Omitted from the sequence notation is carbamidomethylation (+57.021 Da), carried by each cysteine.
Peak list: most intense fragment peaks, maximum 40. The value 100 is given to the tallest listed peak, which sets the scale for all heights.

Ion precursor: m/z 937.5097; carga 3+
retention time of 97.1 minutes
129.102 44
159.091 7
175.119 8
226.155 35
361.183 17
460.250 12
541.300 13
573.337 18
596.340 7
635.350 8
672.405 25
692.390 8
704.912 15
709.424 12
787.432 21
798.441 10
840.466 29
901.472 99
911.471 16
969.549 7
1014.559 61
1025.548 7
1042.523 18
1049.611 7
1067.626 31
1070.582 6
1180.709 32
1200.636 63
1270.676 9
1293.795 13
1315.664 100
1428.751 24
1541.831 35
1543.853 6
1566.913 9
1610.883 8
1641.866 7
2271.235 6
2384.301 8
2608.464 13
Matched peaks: 175.119 y1 +R, 361.183 y3 +GE, 460.250 y4 +V, 573.337 y5 +L, 672.405 y6 +V, 787.432 y7 +D, 901.472 y8 +N, 1014.559 y9 +I, 1200.636 y10 +W, 1315.664 y11 +D, 1428.751 y12 +I, 1541.831 y13 +L, 2608.464 y22, 541.300 b5, 1042.523 b9, 635.350 b11 2+ +KV, 1610.883 b14 +LID, 226.155 internal PK, 596.340 internal PKLQE, 709.424 internal PKLQEL, 159.091 Imm-W
Potential peptides: {"SDPKLQELMKVLIDWINDVLVGER": 0.99}
Error: +0.9 ppm; Share of listed intensity explained: 69%; Residues whose order the peaks leave open: S1-D2, P3-L5, Q6-M9, K10-V11, G22-E23

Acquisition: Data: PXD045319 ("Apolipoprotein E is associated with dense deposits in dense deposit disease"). In terms of species, the sample is from Homo sapiens. Experimental condition: material: laser-microdissected glomeruli (FFPE kidney biopsy). The proteins were cleaved with trypsin.